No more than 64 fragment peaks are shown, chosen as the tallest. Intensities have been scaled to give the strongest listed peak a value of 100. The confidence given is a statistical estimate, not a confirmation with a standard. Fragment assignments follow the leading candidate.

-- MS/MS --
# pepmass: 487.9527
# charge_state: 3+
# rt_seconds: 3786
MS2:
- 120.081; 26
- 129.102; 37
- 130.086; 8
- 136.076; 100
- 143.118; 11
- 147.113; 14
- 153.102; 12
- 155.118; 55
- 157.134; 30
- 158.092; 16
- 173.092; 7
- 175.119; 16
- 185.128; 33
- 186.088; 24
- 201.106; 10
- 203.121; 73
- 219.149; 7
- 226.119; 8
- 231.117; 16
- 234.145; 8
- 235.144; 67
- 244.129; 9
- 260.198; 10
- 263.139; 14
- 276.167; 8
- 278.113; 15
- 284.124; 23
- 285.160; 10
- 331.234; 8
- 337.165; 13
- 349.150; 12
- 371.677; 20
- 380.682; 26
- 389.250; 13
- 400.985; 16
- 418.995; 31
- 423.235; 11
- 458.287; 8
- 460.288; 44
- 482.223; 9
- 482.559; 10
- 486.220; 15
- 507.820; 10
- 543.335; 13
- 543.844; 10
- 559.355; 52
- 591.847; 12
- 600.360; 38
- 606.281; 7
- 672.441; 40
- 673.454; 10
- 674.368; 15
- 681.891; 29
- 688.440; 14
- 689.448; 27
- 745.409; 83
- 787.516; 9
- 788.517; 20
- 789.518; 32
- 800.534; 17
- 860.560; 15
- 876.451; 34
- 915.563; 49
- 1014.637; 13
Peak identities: immonium Y = 136.076; a2 = 235.144; y5 = 559.355; y8 = 915.563; y4 = 460.288; y6 = 672.441; y11 2+ = 600.360; y12 2+ = 681.891; y7 = 800.534; y1 = 175.119; y1-NH3 = 158.092; b2 = 263.139; y10 2+ = 543.335; y3 = 389.250; y9 = 1014.637; y11-NH3 2+ = 591.847; internal YNA = 349.150; y9 2+ = 507.820; y2 = 276.167; y8 2+ = 458.287
Peptide: VYNAVDKLVALTR
How sure: 75%

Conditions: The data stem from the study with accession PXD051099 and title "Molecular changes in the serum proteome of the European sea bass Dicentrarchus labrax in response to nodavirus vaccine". Sample from Dicentrarchus labrax. Conditions of this sample: material: blood serum. The protease here was trypsin. Run on Orbitrap Exploris 480.